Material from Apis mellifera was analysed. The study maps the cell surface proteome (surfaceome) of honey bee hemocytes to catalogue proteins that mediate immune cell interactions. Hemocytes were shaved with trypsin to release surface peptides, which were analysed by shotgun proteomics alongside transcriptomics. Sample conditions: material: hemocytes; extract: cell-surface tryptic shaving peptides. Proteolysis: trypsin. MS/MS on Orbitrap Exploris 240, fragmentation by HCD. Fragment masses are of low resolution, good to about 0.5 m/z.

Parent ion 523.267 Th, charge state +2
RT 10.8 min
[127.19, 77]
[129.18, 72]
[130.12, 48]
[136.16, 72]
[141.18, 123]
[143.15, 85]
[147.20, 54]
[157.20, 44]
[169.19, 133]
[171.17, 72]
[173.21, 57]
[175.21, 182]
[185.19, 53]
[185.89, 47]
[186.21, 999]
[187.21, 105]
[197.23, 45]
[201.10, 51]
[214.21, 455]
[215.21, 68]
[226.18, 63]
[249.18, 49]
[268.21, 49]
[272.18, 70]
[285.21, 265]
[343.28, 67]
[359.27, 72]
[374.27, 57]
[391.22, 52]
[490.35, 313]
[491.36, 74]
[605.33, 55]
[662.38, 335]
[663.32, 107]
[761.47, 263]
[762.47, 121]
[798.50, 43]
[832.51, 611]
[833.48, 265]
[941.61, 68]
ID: NVAVGDVSER, 99%
PTMs: none
Matched intensity: 73%
Bonds covered: 7 of 9
Neutral mass: 1044.519 Da
Peak assignments: 175.21 is y1+; 391.22 is y3+; 490.35 is y4+; 605.33 is y5+; 662.38 is y6+; 761.47 is y7+; 832.51 is y8+; 214.21 is b2+; 285.21 is b3+; 157.20 is y1-H2O+; 374.27 is y3-NH3+; 197.23 is b2-NH3+; 268.21 is b3-NH3+; 186.21 is a2+; 491.36 is y4+ 13C; 663.32 is y6+ 13C; 762.47 is y7+ 13C; 833.48 is y8+ 13C